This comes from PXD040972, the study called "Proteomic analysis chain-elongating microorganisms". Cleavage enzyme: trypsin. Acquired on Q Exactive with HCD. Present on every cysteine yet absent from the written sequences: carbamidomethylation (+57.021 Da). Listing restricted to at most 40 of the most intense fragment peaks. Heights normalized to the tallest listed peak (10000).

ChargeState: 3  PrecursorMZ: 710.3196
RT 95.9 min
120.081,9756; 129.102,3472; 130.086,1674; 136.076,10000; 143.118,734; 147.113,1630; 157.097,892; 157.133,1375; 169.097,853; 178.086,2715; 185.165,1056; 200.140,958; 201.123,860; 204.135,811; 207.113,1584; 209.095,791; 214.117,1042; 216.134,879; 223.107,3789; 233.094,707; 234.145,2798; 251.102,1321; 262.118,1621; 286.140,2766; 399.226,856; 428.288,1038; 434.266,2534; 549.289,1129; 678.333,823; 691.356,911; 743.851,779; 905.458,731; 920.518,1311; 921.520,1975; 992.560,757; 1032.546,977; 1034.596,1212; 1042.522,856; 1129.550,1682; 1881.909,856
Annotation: y1 +K 147.113, y2 +S 234.145, y4 +SI 434.266, y5 +N[+0.9840] 549.289, y6 +E 678.333, y8 +NI 905.458, y9 +H 1042.522, y10 +S 1129.550, y13++ +DEI 743.851, b2 +YS 251.102, y1-H2O 129.102, y1-NH3 130.086, y2-H2O 216.134, b2-H2O 233.094, a2 223.107, int(IS) 201.123, int(FN) 262.118, immonium F 120.081, immonium Y 136.076
Putative peptide: YSFNMDEISHNIEN[+0.9840]SISK - confident
Theoretical neutral mass: 2127.9419 Da
Precursor error: -2.3 ppm
Intensity explained: 65%
Backbone bonds with an ion: 10 of 17
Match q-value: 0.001
Neutral mass: 2127.937 Da
Order not fixed by the main ion series: Y1-S2, F3-M5, D6-I8, N11-I12, S15-I16